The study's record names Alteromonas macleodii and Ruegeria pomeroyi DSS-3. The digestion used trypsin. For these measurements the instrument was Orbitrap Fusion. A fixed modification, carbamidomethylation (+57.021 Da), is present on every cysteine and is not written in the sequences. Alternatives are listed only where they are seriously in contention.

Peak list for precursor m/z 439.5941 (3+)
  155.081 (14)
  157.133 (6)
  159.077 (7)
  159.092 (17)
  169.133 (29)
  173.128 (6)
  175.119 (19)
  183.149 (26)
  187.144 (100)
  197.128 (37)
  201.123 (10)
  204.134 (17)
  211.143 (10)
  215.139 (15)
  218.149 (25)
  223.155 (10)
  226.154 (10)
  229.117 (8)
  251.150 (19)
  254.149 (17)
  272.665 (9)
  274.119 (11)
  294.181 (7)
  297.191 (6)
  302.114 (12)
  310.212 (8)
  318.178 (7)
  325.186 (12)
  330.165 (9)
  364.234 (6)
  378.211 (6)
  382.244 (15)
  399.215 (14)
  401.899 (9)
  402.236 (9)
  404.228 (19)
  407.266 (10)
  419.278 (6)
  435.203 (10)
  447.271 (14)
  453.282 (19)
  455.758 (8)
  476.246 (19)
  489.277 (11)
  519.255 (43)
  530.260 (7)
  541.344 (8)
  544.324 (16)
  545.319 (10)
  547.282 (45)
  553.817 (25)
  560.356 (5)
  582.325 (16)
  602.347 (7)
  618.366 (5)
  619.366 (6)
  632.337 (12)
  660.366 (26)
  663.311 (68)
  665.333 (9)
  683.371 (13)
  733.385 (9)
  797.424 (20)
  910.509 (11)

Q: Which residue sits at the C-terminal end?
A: Lysine, K.

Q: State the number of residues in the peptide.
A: Peptide length = 13 residues.

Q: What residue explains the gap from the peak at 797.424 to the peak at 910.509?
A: gap=113.085; residue=leucine or isoleucine (L/I); residue mass=113.084

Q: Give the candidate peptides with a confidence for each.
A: LPPVIHIAGTNGK, almost certain, 99%

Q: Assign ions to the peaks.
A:
* 204.134 = y(2)
* 318.178 = y(3)
* 476.246 = y(5)
* 547.282 = y(6)
* 660.366 = y(7)
* 797.424 = y(8)
* 399.215 = y(8) 2+
* 910.509 = y(9)
* 455.758 = y(9) 2+
* 553.817 = y(11) 2+
* 602.347 = y(12) 2+
* 401.899 = y(12) 3+
* 211.143 = b(2)
* 407.266 = b(4)
* 530.260 = y(6)-NH3
* 183.149 = a(2)
* 294.181 = int(PPV)
* 310.212 = int(PVI)
* 364.234 = int(IHI)
* 447.271 = int(PVIH)
* 544.324 = int(PPVIH)
* 560.356 = int(PVIHI)
* 402.236 = y(12) 3+ 13C
Looks chimeric with: KPGVAETIDWAK/3 at m/z 438.91, with y(2) 218.149, b(2) 226.154, b(4) 382.244, y(3) 404.228, b(5) 453.282, y(4) 519.255, b(6) 582.325, y(5) 632.337, b(7) 683.371, y(6) 733.385